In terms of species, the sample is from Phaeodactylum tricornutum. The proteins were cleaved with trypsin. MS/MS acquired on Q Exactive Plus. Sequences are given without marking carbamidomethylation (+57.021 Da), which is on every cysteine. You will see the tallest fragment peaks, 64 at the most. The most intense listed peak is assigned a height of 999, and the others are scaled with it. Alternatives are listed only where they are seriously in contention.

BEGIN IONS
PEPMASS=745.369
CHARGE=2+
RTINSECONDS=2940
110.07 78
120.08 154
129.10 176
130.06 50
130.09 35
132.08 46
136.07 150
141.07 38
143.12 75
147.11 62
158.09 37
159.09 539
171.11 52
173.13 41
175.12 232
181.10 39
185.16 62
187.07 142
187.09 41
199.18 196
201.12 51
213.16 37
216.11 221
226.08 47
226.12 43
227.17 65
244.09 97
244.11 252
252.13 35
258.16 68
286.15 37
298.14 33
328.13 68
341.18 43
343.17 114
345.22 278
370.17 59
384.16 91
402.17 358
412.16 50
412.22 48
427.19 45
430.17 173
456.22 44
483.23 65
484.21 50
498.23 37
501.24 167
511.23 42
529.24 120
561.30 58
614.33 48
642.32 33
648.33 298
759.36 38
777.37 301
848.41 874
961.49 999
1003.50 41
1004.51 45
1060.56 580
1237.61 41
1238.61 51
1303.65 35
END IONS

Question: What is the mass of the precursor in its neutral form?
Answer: In daltons, 1488.723, from (m/z − 1.00728) × 2.

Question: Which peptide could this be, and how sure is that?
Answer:
1. GEGWVIAESTDAVR, very strong

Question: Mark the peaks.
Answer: internal AV-CO 143.12, y1-NH3 158.09, W immonium 159.09, internal AV 171.11, y1 175.12, internal VI-CO 185.16, b2 187.07, internal VI 213.16, internal GW-CO 216.11, b3-H2O 226.08, internal GW 244.11, internal GWV 343.17, y3 345.22, a4 402.17, b4-H2O 412.16, b4 430.17, a5 501.24, b5-H2O 511.23, b5 529.24, y5 561.30, a6 614.33, b6 642.32, y6 648.33, y7-H2O 759.36, y7 777.37, y8 848.41, y9 961.49, y10 1060.56, y12 1303.65

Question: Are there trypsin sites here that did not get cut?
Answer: Count: 0.